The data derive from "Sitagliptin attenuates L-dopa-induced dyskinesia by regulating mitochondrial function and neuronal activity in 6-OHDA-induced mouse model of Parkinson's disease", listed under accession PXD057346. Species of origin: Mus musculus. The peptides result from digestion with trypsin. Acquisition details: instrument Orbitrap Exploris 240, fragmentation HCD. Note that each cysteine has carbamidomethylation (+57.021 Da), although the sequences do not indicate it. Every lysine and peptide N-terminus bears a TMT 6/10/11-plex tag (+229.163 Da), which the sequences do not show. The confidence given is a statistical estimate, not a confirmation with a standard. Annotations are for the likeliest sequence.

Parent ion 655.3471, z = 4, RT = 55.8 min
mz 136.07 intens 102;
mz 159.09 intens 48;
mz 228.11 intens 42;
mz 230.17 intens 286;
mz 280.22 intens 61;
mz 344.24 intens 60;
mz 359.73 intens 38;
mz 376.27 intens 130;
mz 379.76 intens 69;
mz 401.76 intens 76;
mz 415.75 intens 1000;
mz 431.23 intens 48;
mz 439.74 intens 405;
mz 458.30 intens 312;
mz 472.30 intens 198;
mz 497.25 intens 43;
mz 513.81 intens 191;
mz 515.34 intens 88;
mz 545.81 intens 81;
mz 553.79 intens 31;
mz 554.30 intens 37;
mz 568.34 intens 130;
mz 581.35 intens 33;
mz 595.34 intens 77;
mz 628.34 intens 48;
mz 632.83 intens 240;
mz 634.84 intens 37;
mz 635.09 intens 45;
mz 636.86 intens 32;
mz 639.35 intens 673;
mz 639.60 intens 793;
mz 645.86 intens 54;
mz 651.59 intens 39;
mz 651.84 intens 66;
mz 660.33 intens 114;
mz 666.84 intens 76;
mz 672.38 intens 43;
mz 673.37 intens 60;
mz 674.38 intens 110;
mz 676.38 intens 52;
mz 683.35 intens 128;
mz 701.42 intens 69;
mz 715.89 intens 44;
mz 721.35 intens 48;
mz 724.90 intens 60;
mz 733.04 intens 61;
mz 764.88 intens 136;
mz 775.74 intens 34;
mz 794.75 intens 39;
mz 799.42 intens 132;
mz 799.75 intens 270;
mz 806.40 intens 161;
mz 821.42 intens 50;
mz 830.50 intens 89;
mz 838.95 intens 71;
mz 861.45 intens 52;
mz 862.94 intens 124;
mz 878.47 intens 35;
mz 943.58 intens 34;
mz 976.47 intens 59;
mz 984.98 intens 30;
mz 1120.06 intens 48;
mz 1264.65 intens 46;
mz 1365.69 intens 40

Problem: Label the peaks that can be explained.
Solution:
376.27,y1 +K
359.73,y3++ +WR
878.47,y4 +C
439.74,y4++
497.25,y5++ +D
553.79,y6++ +L
1264.65,y8 +GT
632.83,y8++
1365.69,y9 +T
683.35,y9++
764.88,y10++ +Y
830.50,b4
415.75,b4++
943.58,b5 +I
472.30,b5++
545.81,b6++ +M[+15.9949]
515.34,y2-NH3
701.42,y3-NH3
861.45,y4-NH3
431.23,y4-NH3++
976.47,y5-NH3
639.35,p-CH4SO++++
136.07,imm Y
159.09,imm W
230.17,tag ion
554.30,y6++ isotope
639.60,p-CH4SO++++ isotope

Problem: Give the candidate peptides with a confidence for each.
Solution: KGADIM[+15.9949]YTGTLDCWRK
How sure: 99%

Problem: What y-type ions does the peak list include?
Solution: y1, y3, y4, y5, y6, y8, y9 and y10.

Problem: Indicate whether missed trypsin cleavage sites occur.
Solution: 2 skipped, after K1 and R15.

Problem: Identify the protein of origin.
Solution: ADP/ATP translocase 1 (Slc25a4, P48962), residues 245 to 260.

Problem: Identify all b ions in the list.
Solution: b4, b5 and b6.